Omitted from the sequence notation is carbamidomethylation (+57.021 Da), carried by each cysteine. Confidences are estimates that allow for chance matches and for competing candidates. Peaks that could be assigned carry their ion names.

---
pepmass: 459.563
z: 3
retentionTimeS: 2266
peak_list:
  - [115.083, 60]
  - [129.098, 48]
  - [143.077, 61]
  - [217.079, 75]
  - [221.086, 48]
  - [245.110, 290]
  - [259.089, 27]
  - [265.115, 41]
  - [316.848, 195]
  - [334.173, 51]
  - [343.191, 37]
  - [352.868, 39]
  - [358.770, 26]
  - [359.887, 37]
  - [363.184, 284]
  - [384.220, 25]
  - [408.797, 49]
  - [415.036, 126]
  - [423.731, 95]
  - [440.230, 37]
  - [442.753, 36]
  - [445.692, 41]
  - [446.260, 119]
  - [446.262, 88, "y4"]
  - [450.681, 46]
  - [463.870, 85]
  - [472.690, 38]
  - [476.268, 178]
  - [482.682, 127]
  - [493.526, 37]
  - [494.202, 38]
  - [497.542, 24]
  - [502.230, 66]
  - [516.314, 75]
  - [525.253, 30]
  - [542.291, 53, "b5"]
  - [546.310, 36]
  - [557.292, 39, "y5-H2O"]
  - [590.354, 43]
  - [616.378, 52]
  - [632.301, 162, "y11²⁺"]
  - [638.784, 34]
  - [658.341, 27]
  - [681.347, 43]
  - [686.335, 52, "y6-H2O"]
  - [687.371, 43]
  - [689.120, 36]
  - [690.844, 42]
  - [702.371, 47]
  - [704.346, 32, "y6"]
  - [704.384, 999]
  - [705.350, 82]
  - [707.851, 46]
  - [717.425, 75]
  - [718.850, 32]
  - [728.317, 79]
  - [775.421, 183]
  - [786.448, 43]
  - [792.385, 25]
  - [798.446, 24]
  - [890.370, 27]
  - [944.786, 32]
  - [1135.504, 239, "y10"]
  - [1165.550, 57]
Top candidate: IKGENMEEAVEK
Reliability: highly likely
Modified residues: none; Formula: C57H97N15O22S; Calculated monoisotopic mass: 1375.6653 Da; Backbone bonds with an ion: 5 of 11; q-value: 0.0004; Precursor neutral mass: 1375.667 Da

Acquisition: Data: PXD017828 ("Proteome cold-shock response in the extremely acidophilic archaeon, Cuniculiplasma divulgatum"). The sample was prepared from Cuniculiplasma divulgatum. Conditions of this sample: strain: S5 (JCM 30642T); material: cells; medium: modified DSMZ medium 88. Enzyme: trypsin.